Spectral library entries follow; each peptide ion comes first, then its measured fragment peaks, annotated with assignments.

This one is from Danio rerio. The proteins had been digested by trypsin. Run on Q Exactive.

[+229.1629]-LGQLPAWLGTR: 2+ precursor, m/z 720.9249
(118.968,8%),
(120.081,13%),
(136.076,10%),
(139.209,9%),
(159.092,34%) W immonium,
(175.119,33%) y1,
(181.097,8%),
(188.160,13%),
(230.170,100%) tag ion,
(315.259,31%) a1,
(343.253,15%) b1,
(376.276,27%),
(400.275,12%) b2,
(458.280,11%),
(500.340,27%) a3,
(528.337,56%) b3,
(641.419,37%) b4,
(800.441,10%) y7,
(809.509,42%) b6,
(981.456,12%),
(1098.612,40%) y10,
(1284.729,60%),
(1285.737,78%)
Reliability: 0.99

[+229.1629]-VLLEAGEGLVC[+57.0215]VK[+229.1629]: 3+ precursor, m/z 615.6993
(120.081,27%),
(136.076,24%),
(230.170,100%) tag ion,
(232.112,26%),
(244.093,24%) int. GEG,
(376.276,93%) y1,
(442.323,44%) b2,
(475.347,35%) y2,
(555.408,31%) b3,
(635.376,75%) y3,
(684.450,73%) b4,
(998.569,38%) b8
Reliability: 0.99

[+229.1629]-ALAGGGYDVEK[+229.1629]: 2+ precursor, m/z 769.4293
(230.170,100%) tag ion,
(273.212,9%) a1,
(301.208,68%) b1,
(376.276,30%) y1,
(414.292,31%) b2,
(485.330,16%) b3,
(505.319,11%) y2,
(934.481,47%) b8,
(1053.539,14%) y8,
(1162.597,10%) b10,
(1380.720,12%),
(1381.731,13%)
Reliability: 0.99

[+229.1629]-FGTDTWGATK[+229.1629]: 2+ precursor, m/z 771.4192
(173.150,4%),
(186.153,4%),
(188.160,5%),
(229.167,4%),
(230.170,100%) tag ion,
(349.244,7%) a1,
(376.277,23%) y1,
(377.239,7%) b1,
(418.987,4%),
(430.251,4%),
(477.323,13%) y2,
(548.362,5%) y3,
(605.382,14%) y4,
(650.335,39%) b4,
(687.785,4%),
(751.383,7%) b5,
(805.359,16%),
(892.505,5%) y6,
(1065.519,6%) b8,
(1165.612,5%) y9,
(1356.892,4%),
(1384.711,12%),
(1387.726,15%)
Reliability: 0.99

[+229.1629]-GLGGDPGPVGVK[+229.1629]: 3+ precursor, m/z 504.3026
(102.056,1%),
(110.072,9%),
(116.071,1%),
(120.081,3%),
(136.076,5%),
(155.082,13%) int. PG,
(169.134,31%) int. PV-CO,
(173.150,3%),
(175.119,6%),
(186.153,2%),
(197.129,6%) int. PV,
(222.158,1%),
(226.155,2%),
(230.170,42%) tag ion,
(235.072,2%),
(248.180,5%),
(254.150,5%) int. GPV,
(259.197,2%) a1,
(287.192,11%) b1,
(301.208,1%),
(323.208,1%),
(343.256,1%),
(359.250,1%) y1-NH3,
(372.281,8%) a2,
(375.272,1%),
(376.276,51%) y1,
(383.209,7%),
(400.275,10%) b2,
(440.740,1%),
(457.298,7%) b3,
(475.344,17%) y2,
(481.272,1%),
(486.325,3%) a4,
(514.319,15%) b4,
(514.356,1%) y3-H2O,
(531.346,4%),
(532.332,3%),
(532.366,80%) y3,
(557.362,11%),
(583.340,4%),
(613.351,1%),
(628.344,4%),
(629.346,100%) b5,
(630.431,1%),
(631.434,23%) y4,
(638.420,3%),
(641.417,1%),
(677.909,1%),
(682.411,3%),
(698.402,1%) a6,
(726.401,7%) b6,
(728.487,7%) y5,
(737.415,1%),
(755.425,8%) a7,
(765.412,2%) b7-H2O,
(782.419,1%),
(783.420,45%) b7,
(785.507,2%) y6
Reliability: 0.99